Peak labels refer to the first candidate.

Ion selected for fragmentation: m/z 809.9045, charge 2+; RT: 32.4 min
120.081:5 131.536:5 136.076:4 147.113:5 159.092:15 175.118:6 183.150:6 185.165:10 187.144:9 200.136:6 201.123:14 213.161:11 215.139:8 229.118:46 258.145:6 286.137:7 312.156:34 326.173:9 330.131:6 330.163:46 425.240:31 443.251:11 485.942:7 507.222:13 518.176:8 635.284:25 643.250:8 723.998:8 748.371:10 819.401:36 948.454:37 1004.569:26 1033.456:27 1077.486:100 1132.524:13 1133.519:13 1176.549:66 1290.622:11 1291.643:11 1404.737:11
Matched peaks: 147.113 is y1 +K; 507.222 is y4 +C[+57.0215]AE; 635.284 is y5 +Q; 748.371 is y6 +I; 819.401 is y7 +A; 948.454 is y8 +E; 1077.486 is y9 +E; 1176.549 is y10 +V; 229.118 is b2 +VE; 330.163 is b3 +T; 443.251 is b4 +L; 258.145 is y2-H2O; 312.156 is b3-H2O; 425.240 is b4-H2O; 201.123 is a2; 185.165 is internal LV-CO; 187.144 is internal TL-CO; 213.161 is internal LV; 215.139 is internal TL; 330.131 is internal EEA
First choice: VETLVEEAIQC[+57.0215]AEK
Confidence: high, 99%
Mods: carbamidomethylation on C11
Molecular formula: C68H115N17O26S
Calculated mass: 1617.7920 Da
Species: Homo sapiens
Measured neutral mass: 1617.794 Da
Order not shown by the fragments: V1-E2, C11-E13

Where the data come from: In terms of species, the sample is from Homo sapiens. Recorded for this sample: run type: fraction series; strain: Hep3B; material: cells; health: hepatocellular carcinoma; method: Q Exactive, data-dependent LC-MS/MS; fraction: fraction 23. Note that fragmentation was by HCD.